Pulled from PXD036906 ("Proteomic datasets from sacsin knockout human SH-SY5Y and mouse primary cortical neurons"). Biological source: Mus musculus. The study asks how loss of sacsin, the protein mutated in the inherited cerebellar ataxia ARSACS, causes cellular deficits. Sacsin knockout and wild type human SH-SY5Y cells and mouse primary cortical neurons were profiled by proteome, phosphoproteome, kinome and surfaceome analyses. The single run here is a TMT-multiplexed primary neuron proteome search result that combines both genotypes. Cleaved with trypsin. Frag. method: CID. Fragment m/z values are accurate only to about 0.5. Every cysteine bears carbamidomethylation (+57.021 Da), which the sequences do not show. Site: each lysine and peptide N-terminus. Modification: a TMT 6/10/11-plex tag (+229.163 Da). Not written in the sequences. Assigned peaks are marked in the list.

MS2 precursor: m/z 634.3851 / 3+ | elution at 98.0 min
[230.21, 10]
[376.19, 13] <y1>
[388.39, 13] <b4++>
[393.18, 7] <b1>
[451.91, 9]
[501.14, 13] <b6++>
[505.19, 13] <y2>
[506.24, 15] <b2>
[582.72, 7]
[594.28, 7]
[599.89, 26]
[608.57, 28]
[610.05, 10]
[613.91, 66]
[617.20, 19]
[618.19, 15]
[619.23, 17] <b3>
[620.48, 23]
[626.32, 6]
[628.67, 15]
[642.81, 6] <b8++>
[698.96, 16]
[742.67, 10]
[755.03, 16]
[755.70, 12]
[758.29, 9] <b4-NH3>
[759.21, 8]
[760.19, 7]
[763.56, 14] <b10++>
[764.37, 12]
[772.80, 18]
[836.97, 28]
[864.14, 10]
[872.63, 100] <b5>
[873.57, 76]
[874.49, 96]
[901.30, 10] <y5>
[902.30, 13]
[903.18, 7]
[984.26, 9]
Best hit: YLIRPQPWLEK
How sure: high
Could also be: none in contention
Mods: only the fixed ones | Calculated monoisotopic mass: 1900.1340 Da | Bond coverage: 9 of 10 | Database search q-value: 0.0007 | From protein: Alpha-(1,6)-fucosyltransferase (Fut8, Q9WTS2) | Species: Mus musculus | Residues whose order the peaks leave open: P7-W8